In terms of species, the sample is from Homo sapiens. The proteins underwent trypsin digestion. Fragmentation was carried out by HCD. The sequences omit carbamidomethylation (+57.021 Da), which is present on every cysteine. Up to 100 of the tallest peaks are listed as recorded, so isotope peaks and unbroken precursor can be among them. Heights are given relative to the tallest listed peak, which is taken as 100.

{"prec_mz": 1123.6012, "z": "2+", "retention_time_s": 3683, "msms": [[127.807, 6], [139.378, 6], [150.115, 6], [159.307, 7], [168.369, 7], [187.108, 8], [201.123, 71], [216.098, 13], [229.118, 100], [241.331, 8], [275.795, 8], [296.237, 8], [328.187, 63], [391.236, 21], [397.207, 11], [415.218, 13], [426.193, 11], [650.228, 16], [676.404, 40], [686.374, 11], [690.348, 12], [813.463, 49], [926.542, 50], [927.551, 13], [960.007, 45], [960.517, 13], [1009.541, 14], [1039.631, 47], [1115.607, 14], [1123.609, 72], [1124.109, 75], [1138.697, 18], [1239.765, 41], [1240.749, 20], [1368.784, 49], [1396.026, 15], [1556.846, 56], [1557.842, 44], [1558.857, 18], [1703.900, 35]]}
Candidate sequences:
#1 DIVSQFGMETVILHTALMLK | almost certain, 99%
Elemental formula: C101H168N24O29S2; Theoretical neutral mass: 2245.1850 Da; Precursor mass error: +1.2 ppm; Intensity explained: 68%; Precursor neutral mass: 2245.188 Da; Order not shown by the fragments: D1-I2, Q5-F6, G7-M8, E9-T10, T15-L17, M18-K20
What each peak is:
b2 229.118
a2 201.123
b3 328.187
y14 1556.846
y8 926.542
y12 1368.784
y7 813.463
y9 1039.631
y17^2 960.007
y14 iso1 1557.842
y6 676.404
y3 391.236
y10 1138.697
y14 iso2 1558.857
y18^2 1009.541
y8 iso1 927.551
internal SQ 216.098
b4 415.218
y17^2 iso1 960.517
b6 690.348
b4-H2O 397.207
internal VS 187.108